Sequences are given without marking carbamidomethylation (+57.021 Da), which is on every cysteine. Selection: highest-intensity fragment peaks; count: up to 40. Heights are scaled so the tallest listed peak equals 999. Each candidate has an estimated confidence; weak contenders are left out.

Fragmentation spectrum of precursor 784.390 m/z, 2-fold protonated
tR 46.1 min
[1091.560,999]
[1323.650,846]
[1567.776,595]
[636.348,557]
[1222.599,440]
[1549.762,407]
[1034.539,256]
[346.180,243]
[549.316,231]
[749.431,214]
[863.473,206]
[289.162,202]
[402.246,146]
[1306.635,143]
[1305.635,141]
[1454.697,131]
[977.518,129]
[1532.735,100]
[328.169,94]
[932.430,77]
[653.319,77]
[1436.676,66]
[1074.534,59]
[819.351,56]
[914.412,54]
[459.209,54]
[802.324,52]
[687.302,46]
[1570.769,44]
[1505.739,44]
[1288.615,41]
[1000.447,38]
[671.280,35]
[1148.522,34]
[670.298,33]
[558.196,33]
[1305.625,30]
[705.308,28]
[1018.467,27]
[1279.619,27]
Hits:
1. LMTMGGNNLSFIGGR - 0.99
Elemental formula: C66H110N20O20S2
Protein: Fibrobacter succinogenes major paralogous domain-containing protein (D1632_14990, A0A3M7L8D6)
Taxon: Chryseobacterium nematophagum
Order not fixed by the main ion series: G13-R15
Explained peaks:
y11: 1091.560
y13: 1323.650
precursor: 1567.776
y6: 636.348
y12: 1222.599
y10: 1034.539
b3: 346.180
y5: 549.316
y7: 749.431
y8: 863.473
y3: 289.162
y4: 402.246
y13-H2O 13C: 1306.635
y13-H2O: 1305.635
y14: 1454.697
y9: 977.518
b3-H2O: 328.169
b9: 932.430
y13-H2O++: 653.319
y14-H2O: 1436.676
y11-NH3: 1074.534
b8: 819.351
b4-H2O: 459.209
b8-NH3: 802.324
b7-H2O: 687.302
b11-H2O: 1148.522
b7: 705.308
b12: 1279.619

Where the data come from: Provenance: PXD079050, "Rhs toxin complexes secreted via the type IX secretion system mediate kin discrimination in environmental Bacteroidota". The sample was taken from Chryseobacterium nematophagum. Sample conditions: material: culture supernatant (secreted proteins); genotype: wild type; time: overnight culture; extract: TCA precipitation. enzyme=trypsin. Instrument: timsTOF HT.